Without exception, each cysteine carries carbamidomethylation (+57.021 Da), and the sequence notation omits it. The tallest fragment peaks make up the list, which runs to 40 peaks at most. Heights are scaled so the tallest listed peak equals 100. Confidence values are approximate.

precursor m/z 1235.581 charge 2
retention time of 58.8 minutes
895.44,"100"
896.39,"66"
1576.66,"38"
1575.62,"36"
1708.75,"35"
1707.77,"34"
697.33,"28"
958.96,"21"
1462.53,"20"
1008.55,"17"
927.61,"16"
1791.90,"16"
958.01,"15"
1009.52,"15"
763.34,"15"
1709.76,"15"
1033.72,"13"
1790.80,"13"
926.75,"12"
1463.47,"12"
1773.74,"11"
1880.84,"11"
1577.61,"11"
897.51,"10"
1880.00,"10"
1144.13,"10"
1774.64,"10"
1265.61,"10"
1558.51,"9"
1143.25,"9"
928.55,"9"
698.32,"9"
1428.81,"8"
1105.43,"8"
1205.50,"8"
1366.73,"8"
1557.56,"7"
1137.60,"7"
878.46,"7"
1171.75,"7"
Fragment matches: y7 at 697.33; y9 +PT at 895.44; y10 +L at 1008.55; y11 +E at 1137.60; y12 +Q at 1265.61; y13 +T at 1366.73; y16 +PED at 1707.77; y18 +GD at 1880.00; y19^2 +W at 1033.72; b7 at 763.34; b11 at 1205.50; b13 +QE at 1462.53; b14 +L at 1575.62; b16 +PT at 1773.74; y9-NH3 at 878.46; b14-H2O at 1557.56; y7 M+1 at 698.32; y9 M+1 at 896.39; b13 M+1 at 1463.47; b14 M+1 at 1576.66; y16 M+1 at 1708.75; b16 M+1 at 1774.64; y18 M+1 at 1880.84
Top hit: ALGYWGDPEDTQELPTPEAAPGR - 90%
Modifications: none
Theoretical neutral mass: 2469.1448 Da
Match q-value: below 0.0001
From protein: E3 ubiquitin-protein ligase RNF149 (Rnf149, Q3U2C5)
Position in protein: 312-334
Neutral mass: 2469.147 Da
Order not shown by the fragments: A1-Y4, G6-D7, P8-D10, P15-T16, P17-R23

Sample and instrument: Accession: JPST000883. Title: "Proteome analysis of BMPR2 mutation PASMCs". Sample: Mus musculus. Conditions of this sample: material: pulmonary artery smooth muscle cells; genotype: BMPR2 mutant, PERK conditional knockout; treatment: hypoxia. The protease here was trypsin. These spectra were measured on Orbitrap Fusion ETD. Low-resolution MS/MS; allow 0.5 m/z on fragment masses.